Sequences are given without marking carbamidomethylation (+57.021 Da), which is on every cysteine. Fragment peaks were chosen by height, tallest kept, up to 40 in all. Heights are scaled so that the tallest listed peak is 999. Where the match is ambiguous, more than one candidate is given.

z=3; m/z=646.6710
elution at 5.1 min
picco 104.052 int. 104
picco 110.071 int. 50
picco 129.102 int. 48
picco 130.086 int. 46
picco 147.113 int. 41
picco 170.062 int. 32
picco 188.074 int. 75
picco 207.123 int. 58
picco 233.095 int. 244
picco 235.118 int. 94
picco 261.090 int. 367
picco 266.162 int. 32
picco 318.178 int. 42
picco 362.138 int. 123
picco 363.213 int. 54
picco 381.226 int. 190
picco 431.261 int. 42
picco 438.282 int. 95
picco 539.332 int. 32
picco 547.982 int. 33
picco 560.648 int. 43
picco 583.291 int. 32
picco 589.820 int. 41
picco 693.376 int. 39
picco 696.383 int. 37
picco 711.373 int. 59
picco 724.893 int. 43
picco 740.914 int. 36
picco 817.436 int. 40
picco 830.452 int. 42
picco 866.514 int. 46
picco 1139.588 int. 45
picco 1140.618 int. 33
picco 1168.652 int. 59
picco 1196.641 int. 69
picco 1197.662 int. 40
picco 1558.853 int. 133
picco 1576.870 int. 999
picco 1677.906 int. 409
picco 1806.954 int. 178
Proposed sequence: METPAIRPPPHGTTAPHK, probability 0.90
Formula: C85H136N26O24S; Calculated monoisotopic mass: 1936.9942 Da; Explained intensity: 83%; Bond coverage: 7 of 17; Precursor neutral mass: 1936.991 Da; Order taken from the database: P4-R7, P8-H11, G12-A15, P16-H17
Fragment assignments:
picco 104.052 int. 104 M immonium
picco 110.071 int. 50 H immonium
picco 129.102 int. 48 y1-H2O
picco 130.086 int. 46 y1-NH3
picco 147.113 int. 41 y1
picco 170.062 int. 32 ?
picco 188.074 int. 75 ?
picco 207.123 int. 58 internal PH-CO
picco 233.095 int. 244 a2
picco 235.118 int. 94 internal PH
picco 261.090 int. 367 b2
picco 266.162 int. 32 y2-H2O
picco 318.178 int. 42 ?
picco 362.138 int. 123 b3
picco 363.213 int. 54 y3-H2O
picco 381.226 int. 190 y3
picco 431.261 int. 42 ?
picco 438.282 int. 95 internal PAIR
picco 539.332 int. 32 ?
picco 547.982 int. 33 ?
picco 560.648 int. 43 ?
picco 583.291 int. 32 ?
picco 589.820 int. 41 ?
picco 693.376 int. 39 y7-H2O
picco 696.383 int. 37 y13-NH3++
picco 711.373 int. 59 y7
picco 724.893 int. 43 ?
picco 740.914 int. 36 ?
picco 817.436 int. 40 ?
picco 830.452 int. 42 y16-H2O++
picco 866.514 int. 46 ?
picco 1139.588 int. 45 y11
picco 1140.618 int. 33 ?
picco 1168.652 int. 59 ?
picco 1196.641 int. 69 ?
picco 1197.662 int. 40 ?
picco 1558.853 int. 133 y15-H2O
picco 1576.870 int. 999 y15
picco 1677.906 int. 409 y16
picco 1806.954 int. 178 y17

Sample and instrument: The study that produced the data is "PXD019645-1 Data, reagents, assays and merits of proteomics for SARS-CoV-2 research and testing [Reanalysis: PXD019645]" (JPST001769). The proteins underwent trypsin digestion. Analysis was carried out on Orbitrap Fusion Lumos.